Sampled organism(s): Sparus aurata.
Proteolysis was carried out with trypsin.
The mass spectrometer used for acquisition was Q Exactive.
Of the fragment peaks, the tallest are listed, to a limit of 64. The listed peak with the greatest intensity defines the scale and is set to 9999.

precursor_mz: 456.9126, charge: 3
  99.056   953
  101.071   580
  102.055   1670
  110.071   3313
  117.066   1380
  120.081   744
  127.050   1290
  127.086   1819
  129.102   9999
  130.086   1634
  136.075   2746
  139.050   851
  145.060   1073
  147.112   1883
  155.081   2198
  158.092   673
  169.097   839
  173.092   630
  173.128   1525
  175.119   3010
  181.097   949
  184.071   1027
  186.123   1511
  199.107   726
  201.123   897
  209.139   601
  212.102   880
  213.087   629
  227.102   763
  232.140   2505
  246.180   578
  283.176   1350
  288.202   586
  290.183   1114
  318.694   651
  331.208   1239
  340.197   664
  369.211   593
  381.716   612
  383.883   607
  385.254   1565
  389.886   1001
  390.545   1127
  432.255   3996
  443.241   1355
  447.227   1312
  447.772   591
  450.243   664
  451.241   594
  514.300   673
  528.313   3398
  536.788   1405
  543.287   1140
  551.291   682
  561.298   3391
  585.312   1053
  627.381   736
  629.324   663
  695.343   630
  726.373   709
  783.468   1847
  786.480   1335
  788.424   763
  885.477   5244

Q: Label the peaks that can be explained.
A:
175.119: y1 +R
232.140: y2 +G
331.208: y3 +V
432.255: y4 +T
561.298: y5 +E
788.424: y8 +GGI
885.477: y9 +P
443.241: y9 2+
389.886: y12 3+ +PGK
145.060: b2 +GS
695.343: b9
158.092: y1-NH3
543.287: y5-H2O
127.050: b2-H2O
184.071: b3-H2O
117.066: a2
451.241: p-NH3 3+
212.102: int(GPG)
283.176: int(PGK)
340.197: int(GPGK)
102.055: immonium E

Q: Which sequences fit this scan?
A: GSGPGKPGGIETVGR (confidence 99%)